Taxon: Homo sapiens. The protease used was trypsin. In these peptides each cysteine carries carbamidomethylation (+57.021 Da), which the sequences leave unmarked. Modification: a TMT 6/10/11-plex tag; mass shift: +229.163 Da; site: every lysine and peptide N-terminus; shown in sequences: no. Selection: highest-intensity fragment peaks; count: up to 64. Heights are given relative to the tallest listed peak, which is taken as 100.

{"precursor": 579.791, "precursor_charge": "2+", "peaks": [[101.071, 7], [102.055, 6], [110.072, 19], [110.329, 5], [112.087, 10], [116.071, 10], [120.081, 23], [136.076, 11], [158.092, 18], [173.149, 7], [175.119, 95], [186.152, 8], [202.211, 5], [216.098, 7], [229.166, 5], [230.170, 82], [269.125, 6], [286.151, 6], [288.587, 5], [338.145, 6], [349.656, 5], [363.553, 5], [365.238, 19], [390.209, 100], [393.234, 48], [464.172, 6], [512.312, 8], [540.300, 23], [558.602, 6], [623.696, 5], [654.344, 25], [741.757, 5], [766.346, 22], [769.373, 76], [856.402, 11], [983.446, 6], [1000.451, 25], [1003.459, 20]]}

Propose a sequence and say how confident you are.
YFNDSQR (near certain, 98%)

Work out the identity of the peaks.
imm Q = 101.071, imm R-NH3 = 112.087, imm F = 120.081, imm Y = 136.076, y1-NH3 = 158.092, y1 = 175.119, internal-SQ = 216.098, tag ion = 230.170, y2-NH3 = 286.151, a1 = 365.238, y3 = 390.209, b1 = 393.234, a2 = 512.312, b2 = 540.300, b3 = 654.344, y6 = 766.346, b4 = 769.373, b5 = 856.402

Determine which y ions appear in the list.
y1, y3 and y6.

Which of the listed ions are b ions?
b1, b2, b3, b4 and b5.

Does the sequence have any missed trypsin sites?
None present.